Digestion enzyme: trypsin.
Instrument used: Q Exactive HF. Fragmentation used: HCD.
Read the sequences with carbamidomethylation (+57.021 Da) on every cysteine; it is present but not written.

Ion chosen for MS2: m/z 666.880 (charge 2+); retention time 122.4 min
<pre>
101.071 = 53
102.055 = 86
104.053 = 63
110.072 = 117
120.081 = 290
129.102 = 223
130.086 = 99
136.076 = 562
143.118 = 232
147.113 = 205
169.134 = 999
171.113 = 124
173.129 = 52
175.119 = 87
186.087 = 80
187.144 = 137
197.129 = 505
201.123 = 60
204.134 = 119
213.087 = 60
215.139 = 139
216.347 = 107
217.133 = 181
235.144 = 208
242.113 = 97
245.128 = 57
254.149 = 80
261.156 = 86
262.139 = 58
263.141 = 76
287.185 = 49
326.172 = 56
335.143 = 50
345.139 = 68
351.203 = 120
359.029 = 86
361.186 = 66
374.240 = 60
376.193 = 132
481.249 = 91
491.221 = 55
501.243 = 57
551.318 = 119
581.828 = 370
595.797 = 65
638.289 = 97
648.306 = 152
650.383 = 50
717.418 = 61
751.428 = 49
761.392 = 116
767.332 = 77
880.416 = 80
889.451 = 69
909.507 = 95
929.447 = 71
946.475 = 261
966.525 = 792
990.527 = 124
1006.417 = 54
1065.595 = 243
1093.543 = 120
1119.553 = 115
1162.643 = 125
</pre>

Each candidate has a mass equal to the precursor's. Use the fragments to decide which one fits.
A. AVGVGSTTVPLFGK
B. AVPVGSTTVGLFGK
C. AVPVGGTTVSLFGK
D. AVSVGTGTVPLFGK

C, sequence AVPVGGTTVSLFGK. b and y ions that find a matching peak: 6 for A, 9 for B, 12 for C and 6 for D.

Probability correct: 0.99
Peak assignments: 120.08 imm(F), 129.10 y1-H2O, 130.09 y1-NH3, 143.12 a2, 147.11 y1, 171.11 b2, 204.13 y2, 254.15 internal PVG, 351.20 y3, 551.32 y5, 581.83 y12^2, 650.38 y6, 751.43 y7, 909.51 y9, 966.53 y10, 1065.60 y11, 1162.64 y12
Likely also present: YVDEAHQYILEFDGGSR [z=3] - 175.12 y1, 263.14 b2, 376.19 y4, 491.22 y5, 638.29 y6, 767.33 y7, 880.42 y8